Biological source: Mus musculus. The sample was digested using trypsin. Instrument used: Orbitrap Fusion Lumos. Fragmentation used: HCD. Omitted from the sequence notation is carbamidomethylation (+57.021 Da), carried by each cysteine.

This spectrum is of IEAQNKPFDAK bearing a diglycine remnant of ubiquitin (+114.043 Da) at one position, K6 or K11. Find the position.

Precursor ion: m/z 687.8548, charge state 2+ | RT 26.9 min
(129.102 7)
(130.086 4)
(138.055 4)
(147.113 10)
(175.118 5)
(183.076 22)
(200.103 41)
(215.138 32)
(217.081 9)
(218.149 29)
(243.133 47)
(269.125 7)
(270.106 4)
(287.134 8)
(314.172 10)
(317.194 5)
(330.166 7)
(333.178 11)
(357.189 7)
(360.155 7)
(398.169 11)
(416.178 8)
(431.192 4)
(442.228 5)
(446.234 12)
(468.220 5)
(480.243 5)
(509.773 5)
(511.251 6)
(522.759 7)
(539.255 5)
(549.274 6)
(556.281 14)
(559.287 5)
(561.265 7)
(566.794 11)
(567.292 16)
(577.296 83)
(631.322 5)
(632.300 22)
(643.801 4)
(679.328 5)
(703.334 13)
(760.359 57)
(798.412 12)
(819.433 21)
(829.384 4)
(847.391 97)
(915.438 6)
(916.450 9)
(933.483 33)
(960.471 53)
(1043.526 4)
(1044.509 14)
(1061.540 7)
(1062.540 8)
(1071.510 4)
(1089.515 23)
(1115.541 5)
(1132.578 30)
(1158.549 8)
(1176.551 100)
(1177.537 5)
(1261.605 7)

The modification sits at K6, so the peptide is IEAQNK[GG]PFDAK. K6 accounts for y2 at 218.149, y5 at 577.296 and b6 at 798.412, which K11 cannot do.

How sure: very strong
Annotated peaks:
129.10  y1-H2O
130.09  y1-NH3
147.11  y1
200.10  int. AQ
215.14  a2
218.15  y2
243.13  b2
314.17  b3
333.18  y3
357.19  int. NK[GG]
360.16  int. PFD
431.19  int. PFDA
442.23  b4
480.24  y4
522.76  y8-NH3^2
539.26  b5-NH3
556.28  b5
559.29  y5-H2O
566.79  y9^2
577.30  y5
631.32  y10^2
679.33  prec-NH3^2
798.41  b6
819.43  y6
916.45  y7-NH3
933.48  y7
1043.53  y8-H2O
1044.51  y8-NH3
1061.54  y8
1062.54  y8 13C
1115.54  y9-NH3
1132.58  y9
1261.61  y10